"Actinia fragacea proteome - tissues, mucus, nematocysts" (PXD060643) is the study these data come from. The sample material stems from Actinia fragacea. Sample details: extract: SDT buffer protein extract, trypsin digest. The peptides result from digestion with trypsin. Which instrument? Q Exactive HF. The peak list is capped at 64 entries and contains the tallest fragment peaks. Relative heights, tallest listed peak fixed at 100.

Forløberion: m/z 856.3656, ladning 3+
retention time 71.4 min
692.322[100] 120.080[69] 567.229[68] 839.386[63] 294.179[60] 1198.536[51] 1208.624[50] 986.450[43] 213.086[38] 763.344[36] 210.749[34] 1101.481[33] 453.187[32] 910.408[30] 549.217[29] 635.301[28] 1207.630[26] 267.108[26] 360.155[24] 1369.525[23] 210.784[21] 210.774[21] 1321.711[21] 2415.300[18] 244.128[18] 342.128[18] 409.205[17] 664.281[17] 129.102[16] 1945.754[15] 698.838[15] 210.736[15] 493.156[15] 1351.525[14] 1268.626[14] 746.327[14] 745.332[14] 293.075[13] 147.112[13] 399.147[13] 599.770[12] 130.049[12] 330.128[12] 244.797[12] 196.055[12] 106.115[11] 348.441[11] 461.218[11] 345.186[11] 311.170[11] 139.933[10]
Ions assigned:
imm. F: 120.080
y1-H2O: 129.102
y1: 147.112
internal PD: 213.086
b2: 267.108
y2: 294.179
internal NPV: 311.170
internal PED: 342.128
internal PDF: 360.155
internal GPED: 399.147
y3: 409.205
b3: 453.187
internal FDDD: 493.156
b4-H2O: 549.217
b4: 567.229
y10++: 599.770
y5: 635.301
b5: 664.281
y6: 692.322
b6-H2O: 745.332
b6-NH3: 746.327
b6: 763.344
y7: 839.386
b7: 910.408
y8: 986.450
y9: 1101.481
y10: 1198.536
b11-H2O: 1351.525
b11: 1369.525
Putative IDs:
1. EHWNPVFDDDNPDFFGPEDFK	0.99
Modifications: none; Chemical formula: C119H151N27O38; Monoisotopic mass: 2566.0713 Da; Mass error: +1.4 ppm; Intensity explained: 71%; Bonds covered: 15 of 20; Protein match: Nucleobindin-2-like (LOC116300255, A0A6P8IEY0); Position in protein: 120-140; Measured neutral mass: 2566.075 Da; Order not shown by the fragments: E1-H2, D8-N11, P17-E18